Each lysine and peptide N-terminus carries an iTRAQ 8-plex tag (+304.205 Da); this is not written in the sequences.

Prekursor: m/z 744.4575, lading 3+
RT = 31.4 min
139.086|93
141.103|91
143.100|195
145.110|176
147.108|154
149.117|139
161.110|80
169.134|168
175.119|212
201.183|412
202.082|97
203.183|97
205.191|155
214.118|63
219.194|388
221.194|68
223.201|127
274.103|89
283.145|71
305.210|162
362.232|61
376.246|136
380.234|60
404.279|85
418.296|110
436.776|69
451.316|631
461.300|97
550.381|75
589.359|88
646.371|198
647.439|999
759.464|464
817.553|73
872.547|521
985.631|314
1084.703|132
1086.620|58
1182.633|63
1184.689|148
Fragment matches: y3 647.439 | y1 451.316 | b6 872.547 | b5 759.464 | b7 985.631 | tag ion 305.210 | b8 1084.703 | int. NS 202.082 | b2 461.300 | int. SEG 274.103 | b3 589.359 | y2 550.381 | int. VN 214.118 | b1 362.232
Putative IDs:
1. GVQGIIIVNSEGIPVK 0.99
Calculated mass: 2230.3510 Da
Error: -0.2 ppm
Matched intensity: 51%
Neutral mass: 2230.351 Da

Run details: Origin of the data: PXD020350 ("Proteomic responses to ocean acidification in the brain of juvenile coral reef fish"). Biological source: Acanthochromis polyacanthus. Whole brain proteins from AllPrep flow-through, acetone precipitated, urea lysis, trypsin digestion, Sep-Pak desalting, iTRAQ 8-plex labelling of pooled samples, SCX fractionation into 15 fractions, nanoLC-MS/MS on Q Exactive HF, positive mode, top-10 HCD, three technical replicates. The sample: material: whole brain; time: juvenile, 5 weeks old; extract: protein, tryptic peptides, SCX fractionated; mixed channels: control and elevated CO2 (short-term, long-term, inter-generational) for sensitive and tolerant parental phenotypes. Proteolytic enzyme: trypsin. Instrument for these spectra: Q Exactive HF.